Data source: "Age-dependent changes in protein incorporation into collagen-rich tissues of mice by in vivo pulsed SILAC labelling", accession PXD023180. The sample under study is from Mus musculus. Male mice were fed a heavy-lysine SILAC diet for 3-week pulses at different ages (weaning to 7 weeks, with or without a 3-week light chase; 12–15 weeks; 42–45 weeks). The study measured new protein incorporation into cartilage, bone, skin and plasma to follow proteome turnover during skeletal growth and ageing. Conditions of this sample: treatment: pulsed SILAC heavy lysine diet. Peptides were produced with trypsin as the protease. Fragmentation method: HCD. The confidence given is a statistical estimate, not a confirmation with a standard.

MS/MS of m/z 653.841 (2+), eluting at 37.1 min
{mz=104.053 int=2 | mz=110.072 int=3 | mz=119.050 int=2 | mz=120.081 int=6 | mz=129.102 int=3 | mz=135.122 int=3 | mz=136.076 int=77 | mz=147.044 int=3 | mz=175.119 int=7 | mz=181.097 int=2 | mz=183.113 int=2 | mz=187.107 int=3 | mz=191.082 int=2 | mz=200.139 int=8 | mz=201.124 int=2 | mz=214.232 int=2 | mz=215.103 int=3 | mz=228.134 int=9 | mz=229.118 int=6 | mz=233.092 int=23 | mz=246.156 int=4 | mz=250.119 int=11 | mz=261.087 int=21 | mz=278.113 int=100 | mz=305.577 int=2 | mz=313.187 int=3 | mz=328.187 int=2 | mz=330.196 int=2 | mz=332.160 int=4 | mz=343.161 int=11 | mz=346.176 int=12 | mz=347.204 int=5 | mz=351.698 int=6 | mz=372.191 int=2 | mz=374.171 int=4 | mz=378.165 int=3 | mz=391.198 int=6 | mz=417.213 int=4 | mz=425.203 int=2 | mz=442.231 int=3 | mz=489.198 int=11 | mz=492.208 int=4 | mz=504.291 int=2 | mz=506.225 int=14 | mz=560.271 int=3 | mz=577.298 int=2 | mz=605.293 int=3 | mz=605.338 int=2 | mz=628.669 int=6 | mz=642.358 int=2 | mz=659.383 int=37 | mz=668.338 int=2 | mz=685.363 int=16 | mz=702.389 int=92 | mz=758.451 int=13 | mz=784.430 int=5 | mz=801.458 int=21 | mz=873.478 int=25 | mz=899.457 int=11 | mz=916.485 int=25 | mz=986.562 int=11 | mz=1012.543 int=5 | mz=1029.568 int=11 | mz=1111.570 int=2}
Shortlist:
  NYITP(ox)EELRR (40%)
  something unlisted (60%)
Fragment ions:
- y(1), 175.119
- y(5), 702.389
- y(5)++, 351.698
- y(7), 916.485
- y(8), 1029.568
- b(2), 278.113
- b(3), 391.198
- b(5), 605.293
- y(5)-NH3, 685.363
- y(7)-NH3, 899.457
- y(8)-NH3, 1012.543
- b(2)-NH3, 261.087
- b(3)-NH3, 374.171
- a(2), 250.119
- a(5), 577.298
- int. TP(ox)-CO, 187.107
- int. TP(ox), 215.103
- int. ITP(ox), 328.187
- imm Y, 136.076